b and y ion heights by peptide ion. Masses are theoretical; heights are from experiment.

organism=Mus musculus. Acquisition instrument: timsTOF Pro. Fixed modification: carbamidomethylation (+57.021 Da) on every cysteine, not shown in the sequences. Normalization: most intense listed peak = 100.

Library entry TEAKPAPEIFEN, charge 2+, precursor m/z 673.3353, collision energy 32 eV
302.135 <31> "b3"
409.172 <51> "y3"
430.230 <43> "b4"
522.256 <31> "y4"
598.320 <59> "b6"
748.351 <30> "y6"
819.388 <20> "y7"
824.415 <100> "b8"
916.441 <35> "y8"
937.499 <93> "b9"
1044.536 <35> "y9"
1084.567 <27> "b10"

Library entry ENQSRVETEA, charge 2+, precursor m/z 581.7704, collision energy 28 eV
320.145 <80> "y3"
372.151 <86> "b3"
449.188 <82> "y4"
459.183 <75> "b4"
548.256 <46> "y5"
615.284 <72> "b5"
704.357 <30> "y6"
714.353 <46> "b6"
791.389 <90> "y7"
843.396 <57> "b7"
919.448 <100> "y8"
944.443 <67> "b8"
1033.491 <72> "y9"
1073.486 <30> "b9"

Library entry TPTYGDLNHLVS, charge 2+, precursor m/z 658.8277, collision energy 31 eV
300.155 <66> "b3"
455.261 <53> "y4"
463.219 <62> "b4"
520.240 <70> "b5"
569.304 <48> "y5"
635.267 <69> "b6"
748.351 <78> "b7"
797.415 <61> "y7"
854.437 <100> "y8"
862.394 <43> "b8"
999.453 <96> "b9"
1017.500 <87> "y9"

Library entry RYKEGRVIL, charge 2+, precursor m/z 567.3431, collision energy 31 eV
320.172 <43> "b2"
448.267 <48> "b3"
557.377 <88> "y5"
577.309 <94> "b4"
634.331 <80> "b5"
686.420 <49> "y6"
814.515 <87> "y7"
977.578 <100> "y8"
1002.584 <40> "b8"

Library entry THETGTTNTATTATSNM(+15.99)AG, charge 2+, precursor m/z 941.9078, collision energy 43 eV
368.156 <100> "b3"
408.155 <44> "y4"
469.204 <48> "b4"
495.187 <50> "y5"
526.226 <54> "b5"
596.234 <88> "y6"
627.273 <31> "b6"
667.272 <70> "y7"
728.321 <35> "b7"
768.319 <78> "y8"
842.364 <92> "b8"
869.367 <73> "y9"
940.404 <81> "y10"
943.412 <83> "b9"
1014.449 <46> "b10"

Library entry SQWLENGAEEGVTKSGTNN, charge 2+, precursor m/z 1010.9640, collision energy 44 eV
402.177 <31> "b3"
492.205 <58> "y5"
644.304 <100> "b5"
721.348 <51> "y7"
758.347 <22> "b6"
815.368 <38> "b7"
820.416 <36> "y8"
877.437 <40> "y9"
886.405 <51> "b8"
1006.480 <96> "y10"
1015.448 <43> "b9"

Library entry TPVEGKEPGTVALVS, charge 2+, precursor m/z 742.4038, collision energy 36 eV
298.176 <70> "b3"
427.219 <70> "b4"
484.240 <68> "b5"
612.335 <58> "b6"
646.377 <43> "y7"
741.378 <96> "b7"
743.430 <74> "y8"
838.430 <34> "b8"
895.452 <41> "b9"
996.500 <100> "b10"
1095.568 <80> "b11"